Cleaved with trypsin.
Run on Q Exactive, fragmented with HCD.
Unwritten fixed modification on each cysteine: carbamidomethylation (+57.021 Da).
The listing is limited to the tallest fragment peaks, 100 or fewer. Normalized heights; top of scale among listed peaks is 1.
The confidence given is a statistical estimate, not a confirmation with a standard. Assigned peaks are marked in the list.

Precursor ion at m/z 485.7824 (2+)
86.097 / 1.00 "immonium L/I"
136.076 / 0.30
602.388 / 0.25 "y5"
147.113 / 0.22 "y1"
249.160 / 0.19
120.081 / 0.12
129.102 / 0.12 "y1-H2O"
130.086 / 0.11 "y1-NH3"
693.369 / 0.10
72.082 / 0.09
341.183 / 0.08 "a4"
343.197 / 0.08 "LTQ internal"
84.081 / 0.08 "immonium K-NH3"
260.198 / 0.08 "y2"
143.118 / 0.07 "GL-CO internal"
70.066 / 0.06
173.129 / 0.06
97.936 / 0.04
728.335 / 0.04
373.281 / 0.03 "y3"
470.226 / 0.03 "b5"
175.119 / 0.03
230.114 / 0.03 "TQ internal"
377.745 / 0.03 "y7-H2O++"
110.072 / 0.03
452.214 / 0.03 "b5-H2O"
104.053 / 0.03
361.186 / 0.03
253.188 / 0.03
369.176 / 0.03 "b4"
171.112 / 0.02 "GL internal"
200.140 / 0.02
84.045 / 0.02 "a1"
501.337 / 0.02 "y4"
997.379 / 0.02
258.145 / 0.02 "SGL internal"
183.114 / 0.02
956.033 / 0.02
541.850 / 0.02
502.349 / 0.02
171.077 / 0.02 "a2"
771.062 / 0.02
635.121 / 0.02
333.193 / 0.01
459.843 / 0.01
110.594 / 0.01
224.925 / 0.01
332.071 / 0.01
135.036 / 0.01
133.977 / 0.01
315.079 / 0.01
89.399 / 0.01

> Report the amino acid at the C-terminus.
K, lysine.

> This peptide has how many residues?
Length: 9 residues.

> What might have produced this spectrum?
- [Gln->pyro-Glu]-QSGLTQLLK 99%

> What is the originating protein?
Oligomycin sensitivity conferral protein (NEMVEDRAFT_v1g94346, A7RV43), residues 89 to 97.

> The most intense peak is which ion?
It is immonium L/I at m/z 86.097: the immonium ion of leucine or isoleucine.

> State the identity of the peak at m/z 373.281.
The signal at m/z 373.281 corresponds to y3, namely the last 3 residues (LLK), charge 1+.

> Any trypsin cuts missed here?
Zero missed sites.